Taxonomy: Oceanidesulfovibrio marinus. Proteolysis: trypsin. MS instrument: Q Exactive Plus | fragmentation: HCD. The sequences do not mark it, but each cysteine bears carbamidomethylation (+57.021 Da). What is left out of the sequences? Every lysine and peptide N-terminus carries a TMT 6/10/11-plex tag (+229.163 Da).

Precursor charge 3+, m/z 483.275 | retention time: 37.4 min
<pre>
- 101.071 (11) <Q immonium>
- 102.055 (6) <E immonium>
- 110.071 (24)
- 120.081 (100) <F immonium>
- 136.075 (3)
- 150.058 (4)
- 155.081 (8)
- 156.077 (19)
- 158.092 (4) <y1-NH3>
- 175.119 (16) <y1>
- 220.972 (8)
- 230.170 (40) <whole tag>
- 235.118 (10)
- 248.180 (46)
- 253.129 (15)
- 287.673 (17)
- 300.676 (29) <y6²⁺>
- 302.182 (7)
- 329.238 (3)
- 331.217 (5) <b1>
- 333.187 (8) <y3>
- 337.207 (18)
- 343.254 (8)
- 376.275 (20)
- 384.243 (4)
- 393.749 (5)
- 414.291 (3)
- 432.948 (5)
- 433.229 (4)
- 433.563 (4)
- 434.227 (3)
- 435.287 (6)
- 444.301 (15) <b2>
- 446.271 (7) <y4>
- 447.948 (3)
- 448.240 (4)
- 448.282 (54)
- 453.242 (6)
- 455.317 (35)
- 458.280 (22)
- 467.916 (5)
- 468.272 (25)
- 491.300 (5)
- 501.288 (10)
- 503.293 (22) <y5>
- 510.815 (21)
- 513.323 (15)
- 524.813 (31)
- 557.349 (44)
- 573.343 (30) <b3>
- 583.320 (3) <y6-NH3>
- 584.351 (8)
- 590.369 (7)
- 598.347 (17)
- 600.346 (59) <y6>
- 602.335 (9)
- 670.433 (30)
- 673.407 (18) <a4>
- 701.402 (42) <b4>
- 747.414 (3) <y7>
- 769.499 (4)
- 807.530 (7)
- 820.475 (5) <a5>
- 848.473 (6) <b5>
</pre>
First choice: TLEQFPGIGTR - 99%
Cleavages seen: 9 of 10
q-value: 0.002
Organism: Oceanidesulfovibrio marinus
Order taken from the database: G9-T10